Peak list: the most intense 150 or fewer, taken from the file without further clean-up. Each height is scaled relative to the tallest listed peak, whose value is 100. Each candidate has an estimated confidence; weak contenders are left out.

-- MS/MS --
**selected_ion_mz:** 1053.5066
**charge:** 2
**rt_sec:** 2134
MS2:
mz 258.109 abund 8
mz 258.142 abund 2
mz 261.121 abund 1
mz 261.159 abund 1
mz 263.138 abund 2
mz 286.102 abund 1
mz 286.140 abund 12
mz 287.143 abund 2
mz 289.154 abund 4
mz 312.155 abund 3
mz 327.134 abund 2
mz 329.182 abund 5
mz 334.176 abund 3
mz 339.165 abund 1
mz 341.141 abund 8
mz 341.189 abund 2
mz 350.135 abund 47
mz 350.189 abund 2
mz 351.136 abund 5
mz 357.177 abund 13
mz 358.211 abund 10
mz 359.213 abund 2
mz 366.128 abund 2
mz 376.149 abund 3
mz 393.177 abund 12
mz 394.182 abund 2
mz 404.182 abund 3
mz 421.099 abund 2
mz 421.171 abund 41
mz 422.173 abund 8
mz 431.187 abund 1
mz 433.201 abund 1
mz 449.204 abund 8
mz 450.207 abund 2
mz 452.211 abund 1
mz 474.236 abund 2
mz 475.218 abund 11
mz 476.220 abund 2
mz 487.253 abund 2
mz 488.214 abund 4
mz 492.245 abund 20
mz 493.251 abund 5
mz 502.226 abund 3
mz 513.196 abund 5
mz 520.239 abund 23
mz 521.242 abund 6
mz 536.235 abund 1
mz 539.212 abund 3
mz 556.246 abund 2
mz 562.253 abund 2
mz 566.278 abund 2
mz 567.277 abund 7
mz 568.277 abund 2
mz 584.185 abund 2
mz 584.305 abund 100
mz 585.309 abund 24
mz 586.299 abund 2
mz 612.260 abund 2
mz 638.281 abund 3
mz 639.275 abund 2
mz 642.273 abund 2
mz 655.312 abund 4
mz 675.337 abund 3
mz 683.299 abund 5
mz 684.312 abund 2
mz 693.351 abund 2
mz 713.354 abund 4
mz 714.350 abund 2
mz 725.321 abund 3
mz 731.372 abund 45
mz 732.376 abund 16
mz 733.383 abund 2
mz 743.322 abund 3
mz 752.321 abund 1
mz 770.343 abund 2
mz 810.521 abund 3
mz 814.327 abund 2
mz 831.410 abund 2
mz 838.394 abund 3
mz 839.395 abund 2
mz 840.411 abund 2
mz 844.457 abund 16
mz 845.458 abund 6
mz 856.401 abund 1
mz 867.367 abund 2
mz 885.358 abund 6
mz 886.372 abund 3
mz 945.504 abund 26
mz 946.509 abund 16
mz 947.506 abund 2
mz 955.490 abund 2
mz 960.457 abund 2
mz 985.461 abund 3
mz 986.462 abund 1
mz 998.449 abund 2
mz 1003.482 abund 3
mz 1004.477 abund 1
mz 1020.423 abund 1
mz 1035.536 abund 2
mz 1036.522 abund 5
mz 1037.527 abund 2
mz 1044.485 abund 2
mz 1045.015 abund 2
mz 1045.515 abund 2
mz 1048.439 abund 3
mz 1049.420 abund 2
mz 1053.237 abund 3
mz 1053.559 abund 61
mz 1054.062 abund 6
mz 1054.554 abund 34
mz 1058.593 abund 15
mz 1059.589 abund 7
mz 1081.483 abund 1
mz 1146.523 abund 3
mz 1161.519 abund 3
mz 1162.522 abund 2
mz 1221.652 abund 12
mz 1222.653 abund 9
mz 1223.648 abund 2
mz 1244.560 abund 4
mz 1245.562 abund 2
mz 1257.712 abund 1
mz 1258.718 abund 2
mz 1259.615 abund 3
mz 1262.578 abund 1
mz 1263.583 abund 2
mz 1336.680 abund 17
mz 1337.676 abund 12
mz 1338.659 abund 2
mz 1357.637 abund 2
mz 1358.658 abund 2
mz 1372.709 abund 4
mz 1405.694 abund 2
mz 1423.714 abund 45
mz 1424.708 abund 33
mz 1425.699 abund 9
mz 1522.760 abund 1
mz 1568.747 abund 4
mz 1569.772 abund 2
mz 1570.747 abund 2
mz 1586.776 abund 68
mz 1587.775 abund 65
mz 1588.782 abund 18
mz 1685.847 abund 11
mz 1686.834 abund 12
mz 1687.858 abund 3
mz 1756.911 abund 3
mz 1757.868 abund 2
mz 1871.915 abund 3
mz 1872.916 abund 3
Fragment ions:
* 258.109 = internal-ADA
* 261.159 = internal-LF
* 263.138 = internal-VY
* 286.140 = internal-DAV
* 287.143 = internal-DAV isotope
* 334.176 = internal-AVY
* 350.135 = b3
* 351.136 = b3 isotope
* 357.177 = internal-ADAV
* 358.211 = y3
* 359.213 = y3 isotope
* 366.128 = internal-YSD
* 393.177 = a4
* 394.182 = a4 isotope
* 421.171 = b4
* 422.173 = b4 isotope
* 449.204 = internal-DAVY
* 450.207 = internal-DAVY isotope
* 487.253 = y4
* 488.214 = internal-FPEN
* 492.245 = a5
* 493.251 = a5 isotope
* 502.226 = b5-H2O
* 520.239 = b5
* 521.242 = b5 isotope
* 567.277 = y5-NH3
* 568.277 = y5-NH3 isotope
* 584.305 = y5
* 585.309 = y5 isotope
* 655.312 = a6
* 683.299 = b6
* 713.354 = y6-H2O
* 731.372 = y6
* 732.376 = y6 isotope
* 733.383 = y6 2nd isotope
* 752.321 = b7-H2O
* 770.343 = b7
* 844.457 = y7
* 845.458 = y7 isotope
* 867.367 = b8-H2O
* 885.358 = b8
* 945.504 = y8
* 946.509 = y8 isotope
* 947.506 = y8 2nd isotope
* 1048.439 = b9
* 1058.593 = y9
* 1059.589 = y9 isotope
* 1161.519 = b10
* 1162.522 = b10 isotope
* 1221.652 = y10
* 1222.653 = y10 isotope
* 1223.648 = y10 2nd isotope
* 1244.560 = b11-H2O
* 1245.562 = b11-H2O isotope
* 1262.578 = b11
* 1263.583 = b11 isotope
* 1336.680 = y11
* 1337.676 = y11 isotope
* 1357.637 = b12-H2O
* 1405.694 = y12-H2O
* 1423.714 = y12
* 1424.708 = y12 isotope
* 1425.699 = y12 2nd isotope
* 1568.747 = y13-H2O
* 1569.772 = y13-NH3
* 1586.776 = y13
* 1587.775 = y13 isotope
* 1588.782 = y13 2nd isotope
* 1685.847 = y14
* 1756.911 = y15
* 1871.915 = y16
* 1872.916 = y16 isotope
Sequence: YADAVYSDYLTLFPENPK (confidence 0.99)
Modifications: none | Calculated monoisotopic mass: 2104.9993 Da | Mass error: -0.3 ppm | Share of listed intensity explained: 75% | Bond coverage: 14 of 17 | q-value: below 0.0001

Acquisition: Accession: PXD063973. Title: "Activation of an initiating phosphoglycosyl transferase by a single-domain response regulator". This sample is of Myxococcus xanthus DK 1622 origin. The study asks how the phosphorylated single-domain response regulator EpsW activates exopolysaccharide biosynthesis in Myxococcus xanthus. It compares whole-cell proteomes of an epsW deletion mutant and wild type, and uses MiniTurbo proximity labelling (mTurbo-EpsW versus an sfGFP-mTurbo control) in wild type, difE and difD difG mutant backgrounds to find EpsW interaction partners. Conditions of this sample: strain: DK1622 background; material: cells. Cleaved with trypsin. Setup: Orbitrap Exploris 480, HCD.